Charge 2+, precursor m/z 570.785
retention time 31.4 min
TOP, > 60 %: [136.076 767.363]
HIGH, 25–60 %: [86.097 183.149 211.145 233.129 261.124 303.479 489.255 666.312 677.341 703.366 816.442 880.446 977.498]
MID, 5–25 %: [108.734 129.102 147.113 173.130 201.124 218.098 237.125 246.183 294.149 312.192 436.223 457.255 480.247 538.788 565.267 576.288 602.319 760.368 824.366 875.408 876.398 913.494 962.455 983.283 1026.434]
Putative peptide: YPLTTEAAM(ox)K (0.99)
Chemical formula: C50H81N11O17S; Explained intensity: 73%; Backbone bonds with an ion: 8 of 9; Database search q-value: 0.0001; Neutral mass: 1139.555 Da; Order not fixed by the main ion series: none
Assignments: 147.113 y1, 294.149 y2, 436.223 y4, 565.267 y5, 666.312 y6, 767.363 y7, 880.446 y8, 977.498 y9, 489.255 y9²⁺, 261.124 b2, 129.102 y1-H2O, 602.319 y6-CH4SO, 703.366 y7-CH4SO, 457.255 y9-CH4SO²⁺, 480.247 y9-H2O²⁺, 233.129 a2, 538.788 prec-CH4SO²⁺, 183.149 int(PL-CO), 211.145 int(PL), 312.192 int(PLT), 86.097 Imm-L/I, 136.076 Imm-Y

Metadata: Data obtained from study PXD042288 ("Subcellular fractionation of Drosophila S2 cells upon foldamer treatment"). The sample was obtained from Drosophila melanogaster. Cells were separated with a subcellular protein fractionation kit with an adapted MNase step, then digested by iST with SP3. Peptides were run on nanoLC C18 with a 50-min gradient and DDA on a Q Exactive HF or Orbitrap Exploris 480. Proteins were digested with trypsin. How were the spectra acquired? On Q Exactive HF, using HCD.